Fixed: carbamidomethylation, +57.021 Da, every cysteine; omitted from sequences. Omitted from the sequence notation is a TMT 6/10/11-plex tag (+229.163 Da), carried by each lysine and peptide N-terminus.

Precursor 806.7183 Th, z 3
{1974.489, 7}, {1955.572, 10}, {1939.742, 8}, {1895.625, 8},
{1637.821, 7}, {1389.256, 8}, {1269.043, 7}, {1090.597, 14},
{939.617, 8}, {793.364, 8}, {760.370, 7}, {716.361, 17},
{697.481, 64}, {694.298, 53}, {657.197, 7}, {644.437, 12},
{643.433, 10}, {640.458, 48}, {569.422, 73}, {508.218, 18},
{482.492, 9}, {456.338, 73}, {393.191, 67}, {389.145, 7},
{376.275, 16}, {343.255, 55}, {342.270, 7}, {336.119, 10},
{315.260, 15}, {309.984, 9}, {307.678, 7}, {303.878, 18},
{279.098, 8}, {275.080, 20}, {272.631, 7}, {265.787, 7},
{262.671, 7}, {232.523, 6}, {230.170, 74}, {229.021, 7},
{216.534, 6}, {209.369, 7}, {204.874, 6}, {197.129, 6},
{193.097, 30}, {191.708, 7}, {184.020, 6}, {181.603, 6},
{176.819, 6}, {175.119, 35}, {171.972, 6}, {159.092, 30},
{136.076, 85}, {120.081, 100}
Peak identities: {"imm(F)": 120.081, "imm(Y)": 136.076, "imm(W)": 159.092, "y_1": 175.119, "tag ion": 230.170, "int NC": 275.080, "int YD": 279.098, "a_1": 315.260, "int GYD": 336.119, "b_1": 343.255, "int WDS": 389.145, "y_3": 393.191, "b_2": 456.338, "y_4": 508.218, "b_3": 569.422, "b_4": 640.458, "y_5": 694.298, "b_5": 697.481, "y_6": 793.364, "b_8": 1090.597}
Assignment: LLLAGYDDFNCNVWDSMR - 99%
Modified residues: only the fixed ones | Chemical formula: C104[13C]4H161N26[15N]O32S2 | Theoretical neutral mass: 2417.1347 Da | Explained intensity: 74% | Precursor neutral mass: 2417.133 Da

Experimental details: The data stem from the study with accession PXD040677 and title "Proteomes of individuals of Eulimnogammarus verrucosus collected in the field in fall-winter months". Enzyme used for proteolysis: trypsin. Spectra from Q Exactive HF. Peaks come from MaxQuant's processed lists, in which most multiply charged fragments are given as 1+.